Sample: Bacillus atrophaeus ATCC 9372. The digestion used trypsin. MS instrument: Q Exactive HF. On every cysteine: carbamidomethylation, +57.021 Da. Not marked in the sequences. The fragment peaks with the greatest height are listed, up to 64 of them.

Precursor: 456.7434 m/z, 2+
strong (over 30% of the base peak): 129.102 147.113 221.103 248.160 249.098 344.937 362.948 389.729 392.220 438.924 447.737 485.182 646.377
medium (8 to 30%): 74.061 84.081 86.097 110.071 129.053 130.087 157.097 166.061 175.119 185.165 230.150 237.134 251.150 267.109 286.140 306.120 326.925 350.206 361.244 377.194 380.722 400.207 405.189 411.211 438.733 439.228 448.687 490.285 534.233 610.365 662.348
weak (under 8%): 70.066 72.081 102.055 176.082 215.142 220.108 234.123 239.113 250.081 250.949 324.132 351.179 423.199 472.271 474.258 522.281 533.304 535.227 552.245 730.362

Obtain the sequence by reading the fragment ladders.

The precursor ion at m/z 456.7434 carries charge 2+, so its neutral mass is 911.472 Da.

y ladder as read from the C-terminus, with water plus a proton (19.018) as the base:
y1 147.113: +128.095 = K
y2 248.160: +101.047 = T
y3 361.244: +113.084 = L/I
y4 490.285: +129.041 = E
y? 646.377: +156.092 = maybe R, or G + V; order not shown
Last y -> MH+ (whole peptide): 266.10 = maybe E + H; order not shown

b-ion series, N-terminus onward, starting at 1.007 (a proton):
b2 267.109: +266.102 = maybe E + H; order not shown
b3 324.132: +57.023 = G
b4 423.199: +99.067 = V
b5 552.245: +129.046 = E
Remaining mass between the last b ion and MH+ - H2O: 342.22 = an open gap

What the steps support is [266.102 Da]GVELTK; they leave the rest open. Read L as L or I.

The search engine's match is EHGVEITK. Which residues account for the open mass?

266.102: EH, 266.102 by calculation
Its calculated mass is 911.471 Da, and the precursor gives 911.472.

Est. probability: 0.99
Annotation:
72.081	imm(V)
74.061	imm(T)
84.081	imm(K-NH3)
86.097	imm(L/I)
102.055	a1
110.071	imm(H)
129.102	y1-H2O
130.087	y1-NH3
147.113	y1
230.150	y2-H2O
237.134	y4-NH3(2+)
239.113	a2
248.160	y2
249.098	b2-H2O
267.109	b2
286.140	internal-GVE
306.120	b3-H2O
324.132	b3
361.244	y3
392.220	y7(2+)
405.189	b4-H2O
423.199	b4
447.737	precursor-H2O(2+)
490.285	y4
534.233	b5-H2O
552.245	b5
646.377	y6